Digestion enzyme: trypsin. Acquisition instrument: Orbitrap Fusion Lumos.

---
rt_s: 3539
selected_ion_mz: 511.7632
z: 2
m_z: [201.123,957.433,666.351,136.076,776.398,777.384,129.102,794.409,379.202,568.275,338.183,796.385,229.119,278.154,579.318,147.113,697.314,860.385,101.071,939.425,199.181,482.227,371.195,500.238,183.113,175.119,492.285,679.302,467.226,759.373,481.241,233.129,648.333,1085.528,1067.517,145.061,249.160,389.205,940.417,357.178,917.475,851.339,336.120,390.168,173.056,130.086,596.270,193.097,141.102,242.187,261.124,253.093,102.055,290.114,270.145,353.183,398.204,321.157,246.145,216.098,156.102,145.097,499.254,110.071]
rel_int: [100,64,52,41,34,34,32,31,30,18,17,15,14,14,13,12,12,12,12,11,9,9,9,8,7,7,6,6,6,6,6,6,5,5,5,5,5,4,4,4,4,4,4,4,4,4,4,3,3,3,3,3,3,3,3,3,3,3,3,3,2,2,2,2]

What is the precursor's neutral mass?
Neutral mass = 2 × (m/z − 1.00728) = 1021.512 Da.

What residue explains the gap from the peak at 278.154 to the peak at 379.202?
The two peaks differ by 101.048; this matches threonine (T), residue mass 101.048.

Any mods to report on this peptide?
No, there is none to report.

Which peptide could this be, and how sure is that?
1. DLQSSITMK, very strong

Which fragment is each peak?
101.071	Imm-Q
129.102	y1-H2O
130.086	y1-NH3
147.113	y1
201.123	a2
216.098	QS internal
229.119	b2
261.124	y2-NH3
278.154	y2
357.178	b3
379.202	y3
389.205	SSIT internal
492.285	y4
579.318	y5
648.333	y6-H2O
666.351	y6
776.398	y7-H2O
777.384	y7-NH3
794.409	y7
Another precursor seems to contribute: DGYLKPYETEYR [z=3] - b2 173.056, y1 175.119, b3 336.120, y2 338.183, y3 467.226, y4 568.275, y5 697.314, y6 860.385, y7 957.433, y8 1085.528